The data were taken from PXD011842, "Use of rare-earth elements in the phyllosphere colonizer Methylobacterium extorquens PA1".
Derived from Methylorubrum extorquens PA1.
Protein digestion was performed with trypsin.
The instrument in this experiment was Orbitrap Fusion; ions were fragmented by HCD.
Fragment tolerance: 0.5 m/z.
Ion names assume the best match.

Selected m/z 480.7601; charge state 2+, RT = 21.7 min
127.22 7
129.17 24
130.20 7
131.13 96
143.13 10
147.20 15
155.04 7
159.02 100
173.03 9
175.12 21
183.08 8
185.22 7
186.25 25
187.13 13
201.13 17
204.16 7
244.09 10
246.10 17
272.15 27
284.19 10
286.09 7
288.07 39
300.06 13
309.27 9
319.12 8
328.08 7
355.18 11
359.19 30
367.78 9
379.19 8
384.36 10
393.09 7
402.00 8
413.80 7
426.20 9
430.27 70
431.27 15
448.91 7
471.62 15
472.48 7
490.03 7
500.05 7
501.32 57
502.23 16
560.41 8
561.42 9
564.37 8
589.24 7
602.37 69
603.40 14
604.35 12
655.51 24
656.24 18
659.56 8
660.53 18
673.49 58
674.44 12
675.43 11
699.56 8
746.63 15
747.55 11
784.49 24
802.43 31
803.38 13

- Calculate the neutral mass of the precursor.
  Multiplying (m/z − 1.00728) by 2 gives a neutral mass of 959.506 Da.

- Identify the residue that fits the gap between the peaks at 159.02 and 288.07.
  The separation is 129.05, consistent with glutamate (E) at residue mass 129.04.

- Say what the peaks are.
  175.12 y1 +R, 246.10 y2 +A, 430.27 y4 +AL, 501.32 y5 +A, 602.37 y6 +T, 673.49 y7 +A, 802.43 y8 +E, 159.02 b2 +SA, 288.07 b3 +E, 131.13 a2, 359.19 y3 or b4, 471.62 precursor-H2O(2+), 431.27 y4 iso1, 502.23 y5 iso1, 603.40 y6 iso1, 674.44 y7 iso1, 803.38 y8 iso1

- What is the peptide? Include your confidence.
  SAEATAALAR, 99%

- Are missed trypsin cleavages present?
  Zero missed sites.